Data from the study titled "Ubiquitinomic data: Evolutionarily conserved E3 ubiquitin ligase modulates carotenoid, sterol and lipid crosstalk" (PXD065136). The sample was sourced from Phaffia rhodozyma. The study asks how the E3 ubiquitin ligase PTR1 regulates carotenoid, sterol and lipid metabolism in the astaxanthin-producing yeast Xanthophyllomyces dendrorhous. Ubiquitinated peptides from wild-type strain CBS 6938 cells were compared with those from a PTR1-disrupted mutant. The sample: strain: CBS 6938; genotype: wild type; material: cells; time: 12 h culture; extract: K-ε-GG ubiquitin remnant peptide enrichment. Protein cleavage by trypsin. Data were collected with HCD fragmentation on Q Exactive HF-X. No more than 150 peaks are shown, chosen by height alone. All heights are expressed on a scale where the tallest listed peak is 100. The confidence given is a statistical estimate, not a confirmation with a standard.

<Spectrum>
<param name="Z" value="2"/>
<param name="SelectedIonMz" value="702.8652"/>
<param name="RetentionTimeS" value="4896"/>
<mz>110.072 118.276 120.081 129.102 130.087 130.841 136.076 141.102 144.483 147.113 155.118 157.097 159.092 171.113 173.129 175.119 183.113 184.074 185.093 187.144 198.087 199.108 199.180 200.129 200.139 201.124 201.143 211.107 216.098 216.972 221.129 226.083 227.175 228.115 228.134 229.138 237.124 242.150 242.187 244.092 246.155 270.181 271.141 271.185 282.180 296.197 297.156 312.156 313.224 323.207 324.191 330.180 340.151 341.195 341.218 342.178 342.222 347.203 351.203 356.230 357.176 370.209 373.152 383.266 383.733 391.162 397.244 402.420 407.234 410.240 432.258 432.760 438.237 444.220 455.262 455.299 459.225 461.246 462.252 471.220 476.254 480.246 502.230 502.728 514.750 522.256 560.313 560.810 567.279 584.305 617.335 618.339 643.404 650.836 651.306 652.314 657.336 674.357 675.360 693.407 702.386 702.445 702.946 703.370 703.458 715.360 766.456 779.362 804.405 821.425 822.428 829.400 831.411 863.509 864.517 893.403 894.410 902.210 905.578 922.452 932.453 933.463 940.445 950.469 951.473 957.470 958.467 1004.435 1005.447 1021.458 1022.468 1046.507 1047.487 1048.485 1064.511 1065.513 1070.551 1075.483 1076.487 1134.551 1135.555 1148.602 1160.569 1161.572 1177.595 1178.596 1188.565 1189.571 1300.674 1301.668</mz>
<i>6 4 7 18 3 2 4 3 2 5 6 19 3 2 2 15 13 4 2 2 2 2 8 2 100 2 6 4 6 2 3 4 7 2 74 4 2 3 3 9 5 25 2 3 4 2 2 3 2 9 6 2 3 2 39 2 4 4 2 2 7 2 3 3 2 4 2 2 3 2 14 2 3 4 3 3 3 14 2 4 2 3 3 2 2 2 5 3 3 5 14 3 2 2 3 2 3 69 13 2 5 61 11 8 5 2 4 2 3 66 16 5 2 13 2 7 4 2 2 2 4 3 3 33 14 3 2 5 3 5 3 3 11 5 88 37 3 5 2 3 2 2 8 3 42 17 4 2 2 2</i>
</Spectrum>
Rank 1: NLLNEFGGVNTAR (0.99)
PTMs: none
Formula: C60H97N19O20
Monoisotopic mass: 1403.7157 Da
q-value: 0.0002
Species: Phaffia rhodozyma
Labelled peaks: Imm-F at 120.081, int. GV-CO at 129.102, int. GV at 157.097, y1 at 175.119, int. NT-H2O at 198.087, int. LL-CO at 199.180, a2 at 200.139, a2 iso1 at 201.143, b2-NH3 at 211.107, int. NT at 216.098, int. NE-H2O at 226.083, int. LL at 227.175, b2 at 228.134, b2 iso1 at 229.138, int. NE at 244.092, y2 at 246.155, int. GVN at 271.141, a3 at 313.224, b3-H2O at 323.207, b3-NH3 at 324.191, y3-NH3 at 330.180, b3 at 341.218, b3 iso1 at 342.222, y3 at 347.203, int. LNE at 357.176, int. NEF-H2O at 373.152, int. NEF at 391.162, b4-NH3 at 438.237, y4-NH3 at 444.220, b4 at 455.262, y4 at 461.246, y4 iso1 at 462.252, y5 at 560.313, b5-NH3 at 567.279, b5 at 584.305, y6 at 617.335, y6 iso1 at 618.339, y7-NH3 at 657.336, y7 at 674.357, y7 iso1 at 675.360, y8-NH3 at 804.405, y8 at 821.425, y8 iso1 at 822.428, y9-H2O at 932.453, y9-H2O iso1 at 933.463, y9 at 950.469, y9 iso1 at 951.473, y10-H2O at 1046.507, y10-NH3 at 1047.487, y10-NH3 iso1 at 1048.485, y10 at 1064.511, y10 iso1 at 1065.513, y11-NH3 at 1160.569, y11-NH3 iso1 at 1161.572, y11 at 1177.595, y11 iso1 at 1178.596